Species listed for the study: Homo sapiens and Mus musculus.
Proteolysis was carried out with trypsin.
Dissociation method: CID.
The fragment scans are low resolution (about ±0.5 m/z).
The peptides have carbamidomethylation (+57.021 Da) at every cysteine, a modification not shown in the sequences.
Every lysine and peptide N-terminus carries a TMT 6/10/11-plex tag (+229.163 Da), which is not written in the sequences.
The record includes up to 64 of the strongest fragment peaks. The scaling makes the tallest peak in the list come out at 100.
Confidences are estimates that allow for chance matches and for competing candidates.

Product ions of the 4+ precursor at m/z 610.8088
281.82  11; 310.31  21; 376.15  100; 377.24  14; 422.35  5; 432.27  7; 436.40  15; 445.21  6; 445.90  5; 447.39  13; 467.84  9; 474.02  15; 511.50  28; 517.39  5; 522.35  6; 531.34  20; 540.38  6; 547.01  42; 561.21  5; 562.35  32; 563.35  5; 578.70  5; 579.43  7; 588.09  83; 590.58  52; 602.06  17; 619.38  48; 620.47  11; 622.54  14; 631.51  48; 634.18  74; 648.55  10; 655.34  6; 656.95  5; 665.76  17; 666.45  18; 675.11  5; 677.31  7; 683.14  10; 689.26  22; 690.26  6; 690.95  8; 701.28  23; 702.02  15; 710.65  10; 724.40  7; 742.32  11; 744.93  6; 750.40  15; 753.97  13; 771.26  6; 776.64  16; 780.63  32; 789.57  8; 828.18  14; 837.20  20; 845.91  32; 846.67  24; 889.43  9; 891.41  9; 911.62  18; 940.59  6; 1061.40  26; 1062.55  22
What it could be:
1. YFDSFGDLSSASAIMGN(+0.98)AK: highly likely
Modified residues: deamidation on N17
Mass error: +1.1 ppm
Explained intensity: 69%
Backbone bonds with an ion: 16 of 18
Order not shown by the fragments: Y1-F2, G6-D7
What each peak is:
281.82  11 [y3++]; 310.31  21 [y4++]; 376.15  100 [y1]; 377.24  14 [y1 M+1]; 422.35  5 [n/a]; 432.27  7 [y6++]; 436.40  15 [n/a]; 445.21  6 [n/a]; 445.90  5 [n/a]; 447.39  13 [y2]; 467.84  9 [y7++]; 474.02  15 [n/a]; 511.50  28 [y8++]; 517.39  5 [n/a]; 522.35  6 [b2-H2O]; 531.34  20 [n/a]; 540.38  6 [b2]; 547.01  42 [y9++]; 561.21  5 [n/a]; 562.35  32 [y3]; 563.35  5 [y3 M+1]; 578.70  5 [n/a]; 579.43  7 [n/a]; 588.09  83 [n/a]; 590.58  52 [y10++]; 602.06  17 [n/a]; 619.38  48 [y4]; 620.47  11 [y4 M+1]; 622.54  14 [b9-H2O++]; 631.51  48 [b9++]; 634.18  74 [y11++]; 648.55  10 [n/a]; 655.34  6 [b3]; 656.95  5 [n/a]; 665.76  17 [b10-H2O++]; 666.45  18 [n/a]; 675.11  5 [b10++]; 677.31  7 [n/a]; 683.14  10 [n/a]; 689.26  22 [n/a]; 690.26  6 [n/a]; 690.95  8 [n/a]; 701.28  23 [b11-H2O++]; 702.02  15 [n/a]; 710.65  10 [b11++]; 724.40  7 [b4-H2O]; 742.32  11 [b4]; 744.93  6 [b12-H2O++]; 750.40  15 [y5]; 753.97  13 [b12++]; 771.26  6 [n/a]; 776.64  16 [y14++]; 780.63  32 [b13-H2O++]; 789.57  8 [b13++]; 828.18  14 [n/a]; 837.20  20 [n/a]; 845.91  32 [b14++]; 846.67  24 [n/a]; 889.43  9 [b5]; 891.41  9 [n/a]; 911.62  18 [b15++]; 940.59  6 [n/a]; 1061.40  26 [b7]; 1062.55  22 [b7 M+1]